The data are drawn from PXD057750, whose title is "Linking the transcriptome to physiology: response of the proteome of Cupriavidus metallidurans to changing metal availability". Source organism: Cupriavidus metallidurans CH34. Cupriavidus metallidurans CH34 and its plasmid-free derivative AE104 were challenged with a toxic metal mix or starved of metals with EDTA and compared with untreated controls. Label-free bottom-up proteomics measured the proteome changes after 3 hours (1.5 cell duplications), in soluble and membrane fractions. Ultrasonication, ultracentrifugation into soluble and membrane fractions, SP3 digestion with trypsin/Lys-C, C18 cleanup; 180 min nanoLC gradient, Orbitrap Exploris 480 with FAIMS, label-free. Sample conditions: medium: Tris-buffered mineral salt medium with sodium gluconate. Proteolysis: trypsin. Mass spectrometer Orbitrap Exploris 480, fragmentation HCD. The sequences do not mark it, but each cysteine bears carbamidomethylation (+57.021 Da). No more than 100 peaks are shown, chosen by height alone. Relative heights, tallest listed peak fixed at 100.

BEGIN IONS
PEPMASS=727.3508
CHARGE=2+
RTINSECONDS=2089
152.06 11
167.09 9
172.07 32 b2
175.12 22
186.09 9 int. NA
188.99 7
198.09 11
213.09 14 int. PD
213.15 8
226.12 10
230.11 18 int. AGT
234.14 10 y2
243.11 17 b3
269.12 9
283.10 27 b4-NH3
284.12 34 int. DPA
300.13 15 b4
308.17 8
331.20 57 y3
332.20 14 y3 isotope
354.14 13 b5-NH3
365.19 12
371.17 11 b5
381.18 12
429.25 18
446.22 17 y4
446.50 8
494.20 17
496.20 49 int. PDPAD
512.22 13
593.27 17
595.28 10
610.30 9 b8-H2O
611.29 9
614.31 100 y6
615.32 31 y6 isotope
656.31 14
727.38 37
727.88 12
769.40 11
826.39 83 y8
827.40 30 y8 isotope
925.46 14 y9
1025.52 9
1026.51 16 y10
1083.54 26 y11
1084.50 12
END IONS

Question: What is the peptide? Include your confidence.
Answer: {"GNAGAGTVPDPADPSK": "99%"}

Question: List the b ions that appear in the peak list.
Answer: b2, b3, b4 and b5.